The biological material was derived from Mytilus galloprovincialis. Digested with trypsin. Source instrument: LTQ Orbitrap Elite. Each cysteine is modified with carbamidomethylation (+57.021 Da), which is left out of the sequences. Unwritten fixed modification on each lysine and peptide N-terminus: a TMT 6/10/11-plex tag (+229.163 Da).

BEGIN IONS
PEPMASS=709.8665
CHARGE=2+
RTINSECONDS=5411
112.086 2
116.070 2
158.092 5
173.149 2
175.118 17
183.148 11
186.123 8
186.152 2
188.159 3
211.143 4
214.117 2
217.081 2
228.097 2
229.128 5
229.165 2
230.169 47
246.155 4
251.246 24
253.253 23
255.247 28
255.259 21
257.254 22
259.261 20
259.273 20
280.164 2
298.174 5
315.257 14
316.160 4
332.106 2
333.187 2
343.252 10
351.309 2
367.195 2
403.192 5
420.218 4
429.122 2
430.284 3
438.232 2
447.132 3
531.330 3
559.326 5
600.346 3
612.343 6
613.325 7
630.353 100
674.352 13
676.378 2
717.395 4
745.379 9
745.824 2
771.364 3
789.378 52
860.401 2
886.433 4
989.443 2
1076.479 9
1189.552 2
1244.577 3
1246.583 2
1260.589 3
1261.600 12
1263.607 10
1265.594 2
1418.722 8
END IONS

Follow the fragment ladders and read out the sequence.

The precursor's neutral mass is 1417.718 Da, given m/z 709.8665 and charge 2+.

y series, read from the C-terminus, starting from water plus a proton (19.018):
y1 175.118: +156.100 = R
y2 246.155: +71.037 = A
y3 333.187: +87.032 = S
y4 420.218: +87.031 = S
y6 630.353: +210.135 = possibly L/I + P (order not shown)
y7 745.379: +115.026 = D
y8 860.401: +115.022 = D
y9 989.443: +129.042 = E
y10 1076.479: +87.036 = S
MH+ minus the last y ion: 342.25 = L/I with the terminal +229.16

The b ladder begins at 1.007 (a proton) and is read from the N-terminus:
b1 343.252: +342.245 = L/I with the terminal +229.16
b2 430.284: +87.032 = S
b3 559.326: +129.042 = E
b4 674.352: +115.026 = D
b5 789.378: +115.026 = D
b6 886.433: +97.055 = P

Joining the ladders at b 886.433 and y 420.218: 113.08 = L/I

This spectrum was matched to ISEDDPISSAR, which has a computed mass of 1417.725 Da. The mass differences alone cannot distinguish L from I.

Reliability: 0.99
Peaks accounted for: {"immonium R-NH3": 112.09, "y1-NH3": 158.09, "y1": 175.12, "int PI-CO": 183.15, "int PI": 211.14, "int SE": 217.08, "y2-NH3": 229.13, "whole tag": 230.17, "y2": 246.16, "int PIS-H2O": 280.16, "int PIS": 298.17, "a1": 315.26, "y3-NH3": 316.16, "int SED": 332.11, "y3": 333.19, "b1": 343.25, "y4-NH3": 403.19, "y4": 420.22, "b2": 430.28, "int SEDD": 447.13, "a3": 531.33, "b3": 559.33, "y6-H2O": 612.34, "y6-NH3": 613.33, "y6": 630.35, "b4": 674.35, "y7": 745.38, "b5-H2O": 771.36, "b5": 789.38, "y8": 860.40, "b6": 886.43, "y9": 989.44, "y10": 1076.48, "p": 1418.72}